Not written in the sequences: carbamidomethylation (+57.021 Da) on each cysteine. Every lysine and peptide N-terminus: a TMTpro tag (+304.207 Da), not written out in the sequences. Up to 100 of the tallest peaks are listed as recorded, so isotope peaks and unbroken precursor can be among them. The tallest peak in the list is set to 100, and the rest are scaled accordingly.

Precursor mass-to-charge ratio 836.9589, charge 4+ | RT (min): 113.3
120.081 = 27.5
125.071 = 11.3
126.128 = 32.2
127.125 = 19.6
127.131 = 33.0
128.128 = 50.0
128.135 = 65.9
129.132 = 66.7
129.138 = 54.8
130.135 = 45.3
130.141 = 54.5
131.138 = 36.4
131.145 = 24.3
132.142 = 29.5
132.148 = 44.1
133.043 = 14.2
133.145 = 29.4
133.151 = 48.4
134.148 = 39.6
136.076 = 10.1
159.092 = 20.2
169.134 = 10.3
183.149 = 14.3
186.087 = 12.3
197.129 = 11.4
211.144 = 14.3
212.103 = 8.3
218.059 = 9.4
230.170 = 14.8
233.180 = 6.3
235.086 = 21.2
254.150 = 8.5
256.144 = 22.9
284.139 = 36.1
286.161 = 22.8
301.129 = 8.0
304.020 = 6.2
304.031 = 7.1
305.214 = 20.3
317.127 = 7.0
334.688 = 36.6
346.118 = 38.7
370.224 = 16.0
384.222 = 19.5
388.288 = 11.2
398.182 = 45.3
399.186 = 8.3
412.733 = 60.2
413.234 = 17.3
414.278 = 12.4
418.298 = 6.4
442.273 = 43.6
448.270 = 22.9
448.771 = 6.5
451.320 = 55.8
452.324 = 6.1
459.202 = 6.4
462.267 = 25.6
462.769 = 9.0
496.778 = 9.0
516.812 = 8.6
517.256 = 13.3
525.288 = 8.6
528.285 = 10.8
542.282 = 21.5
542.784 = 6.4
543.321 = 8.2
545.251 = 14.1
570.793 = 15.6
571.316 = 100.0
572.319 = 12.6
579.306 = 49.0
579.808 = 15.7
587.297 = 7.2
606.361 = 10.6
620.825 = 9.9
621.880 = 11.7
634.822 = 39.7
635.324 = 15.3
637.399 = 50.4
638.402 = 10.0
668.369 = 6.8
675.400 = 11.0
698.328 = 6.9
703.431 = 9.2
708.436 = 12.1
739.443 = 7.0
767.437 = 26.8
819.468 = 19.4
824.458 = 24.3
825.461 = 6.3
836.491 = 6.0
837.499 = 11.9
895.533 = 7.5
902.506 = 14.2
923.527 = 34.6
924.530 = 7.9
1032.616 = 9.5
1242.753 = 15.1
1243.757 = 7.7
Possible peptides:
1. HEPVGVCGQIIPWNFPLLM(+15.99)QAWK	99%
Modifications: oxidation on M19; Elemental formula: C144[13C]14H240N34[15N]4O37S2; Theoretical neutral mass: 3343.7859 Da; Intensity explained: 83%; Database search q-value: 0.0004; Precursor neutral mass: 3343.806 Da
Peak labels:
120.081 → immonium F
126.128 → reporter ion
127.125 → reporter ion
127.131 → reporter ion
128.128 → reporter ion
128.135 → reporter ion
129.132 → reporter ion
129.138 → reporter ion
130.135 → reporter ion
130.141 → reporter ion
131.138 → reporter ion
131.145 → reporter ion
132.142 → reporter ion
132.148 → reporter ion
133.043 → immonium C(cam)
133.145 → reporter ion
133.151 → reporter ion
134.148 → reporter ion
159.092 → immonium W
169.134 → int PV-CO
183.149 → int IP-CO
186.087 → int GQ
197.129 → int PV
211.144 → int IP
218.059 → int CG
254.150 → int PVG
256.144 → int PW-CO
284.139 → int PW
286.161 → b_2++
301.129 → int WN
305.214 → tag ion
317.127 → int GVC
334.688 → b_3++
346.118 → int CGQ
384.222 → b_4++
398.182 → int PWN
399.186 → int PWN isotope
412.733 → b_5++
413.234 → b_5++ isotope
414.278 → a_1+
442.273 → b_1+
451.320 → y_1+
452.324 → y_1+ isotope
459.202 → int CGQI
462.267 → b_6++
462.769 → b_6++ isotope
542.282 → b_7++
542.784 → b_7++ isotope
543.321 → a_2+
545.251 → int PWNF
570.793 → b_8++
571.316 → b_2+
572.319 → b_2+ isotope
634.822 → b_9++
635.324 → b_9++ isotope
637.399 → y_2+
638.402 → y_2+ isotope
668.369 → b_3+
708.436 → y_3+
739.443 → a_4+
767.437 → b_4+
819.468 → y_4-NH3+
824.458 → b_5+
825.461 → b_5+ isotope
895.533 → a_6+
923.527 → b_6+
924.530 → b_6+ isotope
1032.616 → y_6-CH4SO+
1242.753 → y_8-CH4SO+
1243.757 → y_8-CH4SO+ isotope

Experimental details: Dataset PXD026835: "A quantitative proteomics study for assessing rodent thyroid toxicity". The sample originates from Rattus norvegicus. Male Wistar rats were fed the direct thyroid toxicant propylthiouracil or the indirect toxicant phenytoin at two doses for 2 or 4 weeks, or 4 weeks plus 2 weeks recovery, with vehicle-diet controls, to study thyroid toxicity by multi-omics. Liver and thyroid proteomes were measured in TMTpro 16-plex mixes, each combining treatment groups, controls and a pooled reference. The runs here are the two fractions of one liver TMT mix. Experimental condition: strain: Wistar (RjHan:WI), male; material: liver; fraction: 1. The enzyme used for digestion was trypsin. Fragmentation by HCD; spectra measured on Q Exactive HF.